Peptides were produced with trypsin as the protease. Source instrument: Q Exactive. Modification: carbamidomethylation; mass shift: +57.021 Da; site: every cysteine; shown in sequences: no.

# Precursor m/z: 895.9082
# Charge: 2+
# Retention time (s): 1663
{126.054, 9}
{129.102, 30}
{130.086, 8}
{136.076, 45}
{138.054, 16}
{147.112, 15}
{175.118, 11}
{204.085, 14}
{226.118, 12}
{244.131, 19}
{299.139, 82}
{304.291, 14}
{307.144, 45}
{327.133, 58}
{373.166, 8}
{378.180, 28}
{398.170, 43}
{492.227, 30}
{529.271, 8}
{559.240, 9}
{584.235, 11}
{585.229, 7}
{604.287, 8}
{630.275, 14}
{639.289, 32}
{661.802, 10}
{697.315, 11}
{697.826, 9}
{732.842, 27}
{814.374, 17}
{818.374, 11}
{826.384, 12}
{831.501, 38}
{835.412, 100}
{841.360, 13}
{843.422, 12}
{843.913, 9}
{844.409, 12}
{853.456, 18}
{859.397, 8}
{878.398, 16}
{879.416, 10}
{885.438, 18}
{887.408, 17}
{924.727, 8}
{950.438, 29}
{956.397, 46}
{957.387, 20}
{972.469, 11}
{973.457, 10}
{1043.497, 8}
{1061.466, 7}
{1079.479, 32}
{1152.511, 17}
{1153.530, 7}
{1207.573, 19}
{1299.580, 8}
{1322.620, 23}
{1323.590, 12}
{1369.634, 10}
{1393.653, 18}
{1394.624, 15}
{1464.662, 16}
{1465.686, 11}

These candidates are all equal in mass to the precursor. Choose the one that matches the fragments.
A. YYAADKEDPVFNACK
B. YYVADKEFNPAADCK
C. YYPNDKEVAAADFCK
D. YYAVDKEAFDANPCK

Best fit: A
Matches among the b and y ions: 22 for A, 7 for B, 6 for C and 9 for D.

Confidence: 99%
Annotation: {"147.112": "y1", "307.144": "y2", "378.180": "y3", "492.227": "y4", "639.289": "y5", "835.412": "y7", "950.438": "y8", "1079.479": "y9", "1207.573": "y10", "604.287": "y10^2", "661.802": "y11^2", "1393.653": "y12", "697.315": "y12^2", "1464.662": "y13", "732.842": "y13^2", "814.374": "y14^2", "327.133": "b2", "398.170": "b3", "584.235": "b5", "956.397": "b8", "1152.511": "b10", "1299.580": "b11", "129.102": "y1-H2O", "130.086": "y1-NH3", "1061.466": "y9-H2O", "299.139": "a2", "244.131": "internal DK", "529.271": "internal PVFNA", "136.076": "Y immonium"}